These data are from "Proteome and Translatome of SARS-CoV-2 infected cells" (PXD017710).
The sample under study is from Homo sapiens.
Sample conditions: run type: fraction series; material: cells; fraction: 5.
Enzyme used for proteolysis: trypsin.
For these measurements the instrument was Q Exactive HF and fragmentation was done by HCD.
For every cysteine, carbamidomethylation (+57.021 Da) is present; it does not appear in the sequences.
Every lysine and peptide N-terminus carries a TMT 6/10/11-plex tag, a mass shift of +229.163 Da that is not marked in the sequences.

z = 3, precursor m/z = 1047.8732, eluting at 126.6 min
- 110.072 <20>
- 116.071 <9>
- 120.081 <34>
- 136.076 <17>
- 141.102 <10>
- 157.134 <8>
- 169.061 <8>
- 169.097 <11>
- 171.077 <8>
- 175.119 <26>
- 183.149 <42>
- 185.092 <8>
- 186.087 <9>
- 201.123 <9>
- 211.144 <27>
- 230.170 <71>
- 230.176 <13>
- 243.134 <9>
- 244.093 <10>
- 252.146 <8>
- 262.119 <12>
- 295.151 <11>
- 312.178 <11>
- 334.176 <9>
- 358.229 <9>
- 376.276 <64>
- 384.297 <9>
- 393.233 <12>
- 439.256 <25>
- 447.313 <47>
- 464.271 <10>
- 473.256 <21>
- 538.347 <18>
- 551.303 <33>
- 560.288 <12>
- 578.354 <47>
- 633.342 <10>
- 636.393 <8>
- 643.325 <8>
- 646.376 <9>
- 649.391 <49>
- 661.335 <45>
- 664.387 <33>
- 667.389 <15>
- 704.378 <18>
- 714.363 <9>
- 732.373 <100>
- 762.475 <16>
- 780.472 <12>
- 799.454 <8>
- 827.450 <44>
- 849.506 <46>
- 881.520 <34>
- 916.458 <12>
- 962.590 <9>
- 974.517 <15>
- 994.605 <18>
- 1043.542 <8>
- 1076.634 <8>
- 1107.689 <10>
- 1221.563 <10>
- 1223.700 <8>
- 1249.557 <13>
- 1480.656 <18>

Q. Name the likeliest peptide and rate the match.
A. {"QDSTAPSSTSSSDPILDFNISLAMAK": "confident"}

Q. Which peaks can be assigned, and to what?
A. 732.37 b_5; 230.17 intact tag; 376.28 y_1; 649.39 y_4; 578.35 y_3; 447.31 y_2; 849.51 y_6; 661.34 b_4; 183.15 int PI-CO; 120.08 imm F; 211.14 int PI; 439.26 int DPIL; 473.26 b_2; 704.38 a_5; 1480.66 b_13; 762.48 y_5; 916.46 b_7; 560.29 b_3; 262.12 int FN; 169.10 int AP; 633.34 a_4; 141.10 int AP-CO; 201.12 int IS; 962.59 y_7; 358.23 b_1; 714.36 b_5-H2O; 1076.63 y_8; 1223.70 y_9; 185.09 int PS; 643.33 b_4-H2O

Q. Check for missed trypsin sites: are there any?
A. There are none.

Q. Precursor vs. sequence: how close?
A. The deviation from the calculated m/z of 1047.8724 is +0.8 ppm.

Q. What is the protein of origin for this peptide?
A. Na(+)/H(+) exchange regulatory cofactor NHE-RF1 (NHERF1, O14745), residues 306 to 331.